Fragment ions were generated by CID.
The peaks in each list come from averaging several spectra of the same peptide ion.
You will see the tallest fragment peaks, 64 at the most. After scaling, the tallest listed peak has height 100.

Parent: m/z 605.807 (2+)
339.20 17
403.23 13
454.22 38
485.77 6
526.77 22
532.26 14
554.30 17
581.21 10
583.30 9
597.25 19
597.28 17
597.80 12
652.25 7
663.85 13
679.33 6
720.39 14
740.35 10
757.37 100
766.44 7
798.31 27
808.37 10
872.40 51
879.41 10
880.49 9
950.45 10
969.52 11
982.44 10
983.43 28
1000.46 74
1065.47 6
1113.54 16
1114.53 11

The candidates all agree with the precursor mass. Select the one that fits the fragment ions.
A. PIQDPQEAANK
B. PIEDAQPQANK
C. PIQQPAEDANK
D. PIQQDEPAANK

A, peptide PIQDPQEAANK.

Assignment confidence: confident
Peak assignments: 757.37 y(7), 1000.46 y(9), 872.40 y(8), 454.22 b(4), 983.43 y(9)-NH3, 339.20 b(3), 597.28 parent-NH3++, 1113.54 y(10), 532.26 y(5), 403.23 y(4), 1114.53 y(10) iso1, 808.37 b(7), 982.44 y(9)-H2O, 950.45 b(9), 740.35 y(7)-NH3, 879.41 b(8), 679.33 b(6)